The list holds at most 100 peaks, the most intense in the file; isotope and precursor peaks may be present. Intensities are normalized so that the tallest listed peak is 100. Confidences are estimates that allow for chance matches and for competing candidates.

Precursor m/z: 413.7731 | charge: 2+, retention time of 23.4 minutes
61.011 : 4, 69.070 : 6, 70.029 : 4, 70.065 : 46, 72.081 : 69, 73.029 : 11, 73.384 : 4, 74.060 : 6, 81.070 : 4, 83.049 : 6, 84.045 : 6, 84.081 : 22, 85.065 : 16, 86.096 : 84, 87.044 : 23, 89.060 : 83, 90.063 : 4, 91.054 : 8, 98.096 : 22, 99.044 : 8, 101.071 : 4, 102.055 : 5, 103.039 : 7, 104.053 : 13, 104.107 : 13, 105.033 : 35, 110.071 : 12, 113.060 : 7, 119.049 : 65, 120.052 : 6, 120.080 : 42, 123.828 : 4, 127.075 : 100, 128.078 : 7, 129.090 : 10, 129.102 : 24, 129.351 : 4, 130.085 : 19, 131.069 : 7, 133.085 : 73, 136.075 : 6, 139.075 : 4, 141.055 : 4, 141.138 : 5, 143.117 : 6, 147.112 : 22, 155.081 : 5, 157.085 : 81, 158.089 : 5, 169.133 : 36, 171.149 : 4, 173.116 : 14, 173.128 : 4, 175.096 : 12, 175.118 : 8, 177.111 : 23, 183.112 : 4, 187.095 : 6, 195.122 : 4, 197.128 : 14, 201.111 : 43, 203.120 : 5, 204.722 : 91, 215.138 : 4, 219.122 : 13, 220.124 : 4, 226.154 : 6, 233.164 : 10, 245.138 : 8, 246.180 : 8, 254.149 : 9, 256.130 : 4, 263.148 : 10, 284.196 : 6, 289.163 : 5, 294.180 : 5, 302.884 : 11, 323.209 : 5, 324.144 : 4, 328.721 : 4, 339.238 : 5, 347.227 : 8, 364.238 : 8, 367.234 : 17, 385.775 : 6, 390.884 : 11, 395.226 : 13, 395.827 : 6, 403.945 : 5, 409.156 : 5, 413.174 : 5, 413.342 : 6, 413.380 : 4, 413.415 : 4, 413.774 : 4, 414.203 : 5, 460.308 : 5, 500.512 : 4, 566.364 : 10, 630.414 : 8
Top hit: [Delta:H(2)C(2)]-VAGILTVK [fair, 70%]
Fragment matches: 86.096: immonium L/I; 72.081: immonium V; 169.133: a(2); 129.102: y(1)-H2O; 84.081: immonium K-NH3; 98.096: a(1); 147.112: y(1); 130.085: y(1)-NH3; 367.234: b(4); 197.128: b(2); 254.149: b(3); 630.414: y(6); 246.180: y(2); 347.227: y(3); 74.060: immonium T; 284.196: internal-GIL; 226.154: a(3); 339.238: a(4); 460.308: y(4); 413.774: parent++

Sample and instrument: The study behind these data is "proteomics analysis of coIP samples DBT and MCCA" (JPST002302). In terms of species, the sample is from Mus musculus. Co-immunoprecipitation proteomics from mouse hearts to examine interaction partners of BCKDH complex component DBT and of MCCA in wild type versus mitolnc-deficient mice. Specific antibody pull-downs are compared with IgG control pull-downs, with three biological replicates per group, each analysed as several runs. Experimental condition: treatment: anti-DBT antibody pull-down. Digestion enzyme: trypsin. Acquisition: HCD on Q Exactive.